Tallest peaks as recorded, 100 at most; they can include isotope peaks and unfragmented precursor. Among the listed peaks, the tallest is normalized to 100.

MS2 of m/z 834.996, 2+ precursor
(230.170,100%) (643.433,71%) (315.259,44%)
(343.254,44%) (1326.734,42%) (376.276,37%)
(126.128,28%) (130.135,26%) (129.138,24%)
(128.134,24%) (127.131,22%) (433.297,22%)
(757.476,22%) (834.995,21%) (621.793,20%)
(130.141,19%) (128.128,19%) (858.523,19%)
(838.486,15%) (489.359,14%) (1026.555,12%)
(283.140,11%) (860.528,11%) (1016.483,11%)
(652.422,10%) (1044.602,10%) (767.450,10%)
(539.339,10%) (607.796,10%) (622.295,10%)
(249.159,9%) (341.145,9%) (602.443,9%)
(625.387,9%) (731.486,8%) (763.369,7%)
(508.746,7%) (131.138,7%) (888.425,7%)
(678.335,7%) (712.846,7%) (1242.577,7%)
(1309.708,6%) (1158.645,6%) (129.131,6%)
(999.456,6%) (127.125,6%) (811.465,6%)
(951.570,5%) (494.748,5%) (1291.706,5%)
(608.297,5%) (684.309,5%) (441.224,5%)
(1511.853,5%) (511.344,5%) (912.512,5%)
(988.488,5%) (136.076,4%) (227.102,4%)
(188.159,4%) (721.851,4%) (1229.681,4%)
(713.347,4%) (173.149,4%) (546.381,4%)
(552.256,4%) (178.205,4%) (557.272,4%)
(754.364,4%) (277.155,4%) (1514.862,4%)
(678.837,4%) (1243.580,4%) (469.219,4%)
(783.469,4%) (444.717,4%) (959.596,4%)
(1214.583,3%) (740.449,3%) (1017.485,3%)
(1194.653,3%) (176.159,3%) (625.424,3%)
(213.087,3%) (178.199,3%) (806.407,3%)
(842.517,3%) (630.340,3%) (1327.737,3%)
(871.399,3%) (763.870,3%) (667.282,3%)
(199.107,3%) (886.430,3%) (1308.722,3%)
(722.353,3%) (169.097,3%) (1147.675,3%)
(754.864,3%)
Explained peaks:
mz,ion
376.276,y1 +K(+229.16)
433.297,y2 +G
546.381,y3 +L
643.433,y4 +P
757.476,y5 +N
858.523,y6 +T
1044.602,y7 +W
1158.645,y8 +N
1229.681,y9 +A
1326.734,y10 +P
343.254,b1 +(+229.16)-I
511.344,b3 +PA
625.387,b4 +N
811.465,b5 +W
912.512,b6 +T
1026.555,b7 +N
625.424,y4-H2O
740.449,y5-NH3
1308.722,y10-H2O
1309.708,y10-NH3
315.259,a1
783.469,a5
834.995,precursor^2+
169.097,internal PA
283.140,internal PAN
469.219,internal PANW
684.309,internal PANWTN
230.170,cleaved tag
126.128,reporter ion
127.125,reporter ion
127.131,reporter ion
128.128,reporter ion
128.134,reporter ion
129.131,reporter ion
129.138,reporter ion
130.135,reporter ion
130.141,reporter ion
131.138,reporter ion
1327.737,y10 isotope
Rank 1: (+229.16)-IPANWTNPLGK(+229.16), probability 99%
Monoisotopic mass: 1667.9765 Da; Intensity explained: 67%; Bond coverage: 10 of 10; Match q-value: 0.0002; Observed mass: 1667.977 Da

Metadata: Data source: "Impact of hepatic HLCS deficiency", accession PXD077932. Sample: Mus musculus. The digestion used trypsin. Acquired on Orbitrap Fusion Lumos with HCD.